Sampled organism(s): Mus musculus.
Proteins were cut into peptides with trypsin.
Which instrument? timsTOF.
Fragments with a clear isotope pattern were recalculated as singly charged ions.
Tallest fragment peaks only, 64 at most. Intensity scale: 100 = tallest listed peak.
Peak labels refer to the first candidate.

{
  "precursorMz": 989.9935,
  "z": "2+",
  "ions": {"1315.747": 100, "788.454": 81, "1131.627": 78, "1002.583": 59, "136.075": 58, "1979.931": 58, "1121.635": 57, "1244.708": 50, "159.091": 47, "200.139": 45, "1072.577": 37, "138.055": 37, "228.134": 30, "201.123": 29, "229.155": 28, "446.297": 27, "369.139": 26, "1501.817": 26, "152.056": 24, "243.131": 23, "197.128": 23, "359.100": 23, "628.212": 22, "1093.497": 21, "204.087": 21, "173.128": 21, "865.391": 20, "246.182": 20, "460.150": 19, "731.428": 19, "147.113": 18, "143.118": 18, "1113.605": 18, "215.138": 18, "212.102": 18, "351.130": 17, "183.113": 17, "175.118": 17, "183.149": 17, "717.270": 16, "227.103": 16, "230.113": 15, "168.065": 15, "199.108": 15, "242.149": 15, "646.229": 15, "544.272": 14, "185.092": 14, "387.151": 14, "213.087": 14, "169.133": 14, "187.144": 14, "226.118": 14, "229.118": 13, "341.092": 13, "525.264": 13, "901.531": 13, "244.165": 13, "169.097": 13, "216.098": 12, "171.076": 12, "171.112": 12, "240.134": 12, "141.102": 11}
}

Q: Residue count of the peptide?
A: Number of residues: 18.

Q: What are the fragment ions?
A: 147.113 y1 +K, 246.182 y2 +V, 446.297 y4 +TV, 731.428 y7 +GLD, 788.454 y8 +G, 901.531 y9 +L, 1002.583 y10 +T, 1131.627 y11 +E, 1244.708 y12 +L, 1315.747 y13 +A, 1501.817 y14 +W, 229.155 y2-NH3, 1113.605 y11-H2O, 359.100 b3-H2O, 460.150 b4-H2O, 646.229 b5-H2O, 717.270 b6-H2O, 143.118 internal LG-CO, 171.112 internal LG, 173.128 internal TV-CO, 183.113 internal TV-H2O, 187.144 internal TL-CO, 197.128 internal TL-H2O, 201.123 internal TV, 215.138 internal TL, 228.134 internal LGG, 229.118 internal LD, 159.091 Imm-W

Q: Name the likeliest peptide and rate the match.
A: ESC[+57.0215]TWALETLGGLDTVVK, probability 0.99

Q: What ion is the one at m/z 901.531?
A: What appears at m/z 901.531 is y9, namely the last 9 residues (LGGLDTVVK), charge 1+.

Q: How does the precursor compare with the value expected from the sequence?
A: The error is +0.4 ppm, given a calculated m/z of 989.9931.

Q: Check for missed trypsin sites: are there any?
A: The peptide contains none.